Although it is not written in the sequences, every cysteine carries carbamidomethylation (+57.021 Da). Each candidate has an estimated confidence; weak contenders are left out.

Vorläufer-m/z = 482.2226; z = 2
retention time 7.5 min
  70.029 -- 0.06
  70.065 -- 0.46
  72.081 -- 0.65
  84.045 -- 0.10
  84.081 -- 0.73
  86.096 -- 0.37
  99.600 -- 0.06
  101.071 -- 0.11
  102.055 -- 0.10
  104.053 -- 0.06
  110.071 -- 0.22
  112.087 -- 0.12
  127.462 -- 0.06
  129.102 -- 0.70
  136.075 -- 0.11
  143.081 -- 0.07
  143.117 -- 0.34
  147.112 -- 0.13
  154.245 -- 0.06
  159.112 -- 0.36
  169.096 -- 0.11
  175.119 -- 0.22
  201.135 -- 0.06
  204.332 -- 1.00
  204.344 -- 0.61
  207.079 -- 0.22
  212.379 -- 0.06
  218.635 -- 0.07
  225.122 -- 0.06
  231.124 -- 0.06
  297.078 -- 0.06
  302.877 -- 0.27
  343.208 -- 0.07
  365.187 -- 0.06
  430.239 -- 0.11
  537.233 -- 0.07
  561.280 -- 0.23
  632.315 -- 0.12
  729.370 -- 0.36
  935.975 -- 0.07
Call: M[Oxidation]SPAMSPAR (confidence 0.99)
Modified residues: oxidation on M1
Molecular formula: C38H66N12O13S2
Mass error: -0.8 ppm
Matched intensity: 23%
Cleavages seen: 6 of 8
Source protein: Titin (Ttn, A2ASS6)
Location: 1419-1427
Protein's organism: Mus musculus
Observed mass: 962.431 Da
Stretches of unproven order: M1-S2, P7-A8
Marked peaks: 175.12 is y1 | 343.21 is y3 | 430.24 is y4 | 561.28 is y5 | 632.32 is y6 | 729.37 is y7 | 365.19 is y7 2+ | 207.08 is a2 | 70.07 is Imm-P | 104.05 is Imm-M | 112.09 is Imm-R-NH3

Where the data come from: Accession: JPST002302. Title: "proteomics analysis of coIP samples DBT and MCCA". Sample: Mus musculus. Conditions of this sample: genotype: wild type; treatment: anti-DBT antibody pull-down. For digestion, trypsin was used. These are HCD spectra acquired on Q Exactive.